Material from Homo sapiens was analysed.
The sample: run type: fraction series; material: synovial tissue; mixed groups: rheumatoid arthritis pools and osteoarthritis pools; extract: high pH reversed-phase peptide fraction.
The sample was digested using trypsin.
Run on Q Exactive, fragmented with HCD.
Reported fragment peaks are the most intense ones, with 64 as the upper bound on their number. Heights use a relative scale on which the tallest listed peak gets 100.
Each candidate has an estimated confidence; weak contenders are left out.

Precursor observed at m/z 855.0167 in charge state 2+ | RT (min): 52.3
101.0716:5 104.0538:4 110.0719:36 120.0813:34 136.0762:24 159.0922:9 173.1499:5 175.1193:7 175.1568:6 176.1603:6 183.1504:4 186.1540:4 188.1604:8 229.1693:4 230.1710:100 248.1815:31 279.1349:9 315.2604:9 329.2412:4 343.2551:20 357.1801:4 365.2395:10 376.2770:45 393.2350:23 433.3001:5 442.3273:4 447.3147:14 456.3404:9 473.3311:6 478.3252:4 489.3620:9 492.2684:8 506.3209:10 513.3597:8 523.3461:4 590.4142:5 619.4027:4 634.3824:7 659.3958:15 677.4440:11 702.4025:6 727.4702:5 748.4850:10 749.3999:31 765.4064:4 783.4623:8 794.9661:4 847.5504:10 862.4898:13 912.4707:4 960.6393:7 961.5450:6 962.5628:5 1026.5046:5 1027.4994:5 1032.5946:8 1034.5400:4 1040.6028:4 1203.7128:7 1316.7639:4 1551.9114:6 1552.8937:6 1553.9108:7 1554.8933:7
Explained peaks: [(230.1710, "tag ion"), (376.2770, "y1"), (749.3999, "b4"), (136.0762, "imm Y"), (393.2350, "b1"), (862.4898, "b5"), (677.4440, "y4"), (506.3209, "b2"), (847.5504, "y6"), (748.4850, "y5"), (365.2395, "a1"), (489.3620, "y2"), (1032.5946, "b7"), (1203.7128, "y9"), (960.6393, "y7"), (634.3824, "b3"), (961.5450, "b6"), (101.0716, "imm Q"), (590.4142, "y3"), (357.1801, "int. IQD"), (478.3252, "a2")]
Likeliest peptide: [TMT6plex]-YIQDIVASTLK[TMT6plex]
Chance of being right: 0.99
Molecular formula: C73[13C]8H135N15[15N]2O22
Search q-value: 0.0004
From protein: Aldehyde oxidase (AOX1, Q06278)
Residues: 780-790
Organism: Homo sapiens
Neutral mass: 1708.019 Da
Order not fixed by the main ion series: none